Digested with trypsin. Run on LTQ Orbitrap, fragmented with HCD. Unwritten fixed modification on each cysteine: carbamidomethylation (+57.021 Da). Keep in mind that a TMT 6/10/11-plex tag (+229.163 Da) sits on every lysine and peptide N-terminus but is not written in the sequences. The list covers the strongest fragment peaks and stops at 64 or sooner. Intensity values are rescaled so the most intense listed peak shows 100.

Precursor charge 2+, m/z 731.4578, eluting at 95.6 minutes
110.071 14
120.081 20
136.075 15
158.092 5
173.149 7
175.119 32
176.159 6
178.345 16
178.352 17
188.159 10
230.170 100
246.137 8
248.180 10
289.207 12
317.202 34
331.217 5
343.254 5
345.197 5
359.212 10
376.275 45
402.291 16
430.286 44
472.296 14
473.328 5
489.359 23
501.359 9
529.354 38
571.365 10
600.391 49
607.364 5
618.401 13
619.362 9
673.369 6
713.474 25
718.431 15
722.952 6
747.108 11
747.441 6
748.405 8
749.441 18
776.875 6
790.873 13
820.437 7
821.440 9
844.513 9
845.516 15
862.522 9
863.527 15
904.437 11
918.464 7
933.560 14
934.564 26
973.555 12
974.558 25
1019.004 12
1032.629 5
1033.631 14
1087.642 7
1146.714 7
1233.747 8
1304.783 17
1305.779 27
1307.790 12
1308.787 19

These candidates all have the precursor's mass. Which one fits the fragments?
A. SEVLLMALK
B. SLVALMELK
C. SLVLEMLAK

B.

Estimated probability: 0.99
Annotated peaks:
376.275 y1
489.359 y2
618.401 y3
749.441 y4
862.522 y5
933.560 y6
1032.629 y7
317.202 b1
430.286 b2
529.354 b3
600.391 b4
713.474 b5
844.513 b6
973.555 b7
289.207 a1
402.291 a2
501.359 a3
230.170 intact tag